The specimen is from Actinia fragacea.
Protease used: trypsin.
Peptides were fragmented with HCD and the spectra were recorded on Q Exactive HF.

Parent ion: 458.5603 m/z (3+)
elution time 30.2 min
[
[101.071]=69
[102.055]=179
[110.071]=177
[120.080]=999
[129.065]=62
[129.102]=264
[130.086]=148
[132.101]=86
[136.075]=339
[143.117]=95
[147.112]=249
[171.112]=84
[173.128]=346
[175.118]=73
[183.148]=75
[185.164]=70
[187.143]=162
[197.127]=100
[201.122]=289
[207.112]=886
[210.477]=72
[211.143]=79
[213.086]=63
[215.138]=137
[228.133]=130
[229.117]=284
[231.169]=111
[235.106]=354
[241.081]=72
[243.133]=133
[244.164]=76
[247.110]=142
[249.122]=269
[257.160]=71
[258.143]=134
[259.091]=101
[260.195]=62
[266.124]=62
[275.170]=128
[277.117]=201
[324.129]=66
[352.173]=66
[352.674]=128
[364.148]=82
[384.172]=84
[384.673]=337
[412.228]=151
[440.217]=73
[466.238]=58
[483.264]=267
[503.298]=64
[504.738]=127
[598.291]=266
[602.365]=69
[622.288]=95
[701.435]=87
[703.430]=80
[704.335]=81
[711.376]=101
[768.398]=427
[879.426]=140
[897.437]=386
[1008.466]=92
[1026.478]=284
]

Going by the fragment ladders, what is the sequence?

The precursor, m/z 458.5603 with charge state 3+, has neutral mass 1372.659 Da.

The y ladder begins at 19.018 (water plus a proton) and is read from the C-terminus:
y1 147.112: +128.094 = K
y2 275.170: +128.058 = Q
y3 412.228: +137.058 = H
y4 483.264: +71.036 = A
y5 598.291: +115.027 = D
y6 711.376: +113.085 = L/I
y7 768.398: +57.022 = G
y8 897.437: +129.039 = E
y9 1026.478: +129.041 = E
From the last y ion to the whole peptide (MH+): 347.19 = an unresolved gap

These singly charged ions give only part of the sequence: (347.19 Da)EEGLDAHQK. Each L may be isoleucine.

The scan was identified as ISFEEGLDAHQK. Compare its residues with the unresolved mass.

347.19 Da is ISF, whose residues add up to 347.185.
Total: 1372.662 Da calculated, 1372.659 Da from the precursor.

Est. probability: 99%
Peak annotations: 120.080 is imm. F, 207.112 is int(SF-CO), 768.398 is y7, 897.437 is y8, 235.106 is int(SF), 173.128 is a2, 201.122 is b2, 229.117 is int(LD), 1026.478 is y9, 249.122 is int(FE-CO), 483.264 is y4, 598.291 is y5, 129.102 is y1-H2O, 147.112 is y1, 277.117 is int(FE), 102.055 is imm. E, 110.071 is imm. H, 412.228 is y3, 130.086 is y1-NH3, 879.426 is y8-H2O, 258.143 is y2-NH3, 275.170 is y2, 504.738 is y9-H2O++, 259.091 is int(EE), 711.376 is y6, 143.117 is int(GL-CO), 1008.466 is y9-H2O, 171.112 is int(GL), 364.148 is int(SFE), 440.217 is y8-H2O++, 241.081 is int(EE-H2O), 257.160 is y2-H2O, 101.071 is imm. Q, 324.129 is int(DAH), 266.124 is int(HQ), 466.238 is y4-NH3